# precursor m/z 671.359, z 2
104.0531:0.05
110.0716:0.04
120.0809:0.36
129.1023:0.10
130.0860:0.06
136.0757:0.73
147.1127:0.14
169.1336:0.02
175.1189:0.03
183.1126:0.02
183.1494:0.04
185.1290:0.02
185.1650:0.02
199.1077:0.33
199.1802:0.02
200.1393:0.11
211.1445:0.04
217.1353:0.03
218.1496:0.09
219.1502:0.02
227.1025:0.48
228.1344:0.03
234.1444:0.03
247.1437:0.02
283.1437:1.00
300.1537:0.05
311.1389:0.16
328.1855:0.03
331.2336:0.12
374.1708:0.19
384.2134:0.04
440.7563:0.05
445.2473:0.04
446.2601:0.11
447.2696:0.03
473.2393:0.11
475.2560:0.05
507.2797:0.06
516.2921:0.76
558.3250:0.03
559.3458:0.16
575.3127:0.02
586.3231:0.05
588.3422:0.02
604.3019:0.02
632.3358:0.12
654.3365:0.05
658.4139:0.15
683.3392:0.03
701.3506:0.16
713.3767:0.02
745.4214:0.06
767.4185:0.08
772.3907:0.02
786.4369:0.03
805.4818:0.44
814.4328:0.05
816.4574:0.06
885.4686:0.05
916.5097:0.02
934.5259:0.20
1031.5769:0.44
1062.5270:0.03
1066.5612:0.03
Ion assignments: 147.1127 (y1+); 218.1496 (y2+); 331.2336 (y3+); 446.2601 (y4+); 559.3458 (y5+); 658.4139 (y6+); 805.4818 (y7+); 934.5259 (y8+); 1031.5769 (y9+); 516.2921 (y9++); 311.1389 (b2+); 129.1023 (y1-H2O+); 130.0860 (y1-NH3+); 200.1393 (y2-H2O+); 916.5097 (y8-H2O+); 283.1437 (a2+); 185.1290 (internal-LA); 199.1077 (internal-PE-CO); 219.1502 (internal-FV-CO); 227.1025 (internal-PE); 247.1437 (internal-FV); 300.1537 (internal-DLA); 328.1855 (internal-VLD); 374.1708 (internal-FPE); 473.2393 (internal-PEFV); 475.2560 (internal-FVLD); 586.3231 (internal-PEFVL); 701.3506 (internal-PEFVLD); 120.0809 (imm(F)); 136.0757 (imm(Y))
Proposed peptide: YFPEFVLDLAK (confident)
PTMs: none
Bond coverage: 9 of 10
Protein match: Uncharacterized protein (PSYICH_LOCUS6820, A0A9P0GC37)
Protein positions: 116-126
Precursor neutral mass: 1340.703 Da

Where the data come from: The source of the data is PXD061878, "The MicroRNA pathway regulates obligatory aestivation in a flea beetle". Biological source: Psylliodes chrysocephalus. Recorded for this sample: material: whole body, adult females (pool of 4). The proteins had been digested by trypsin. Acquisition: HCD on Q Exactive.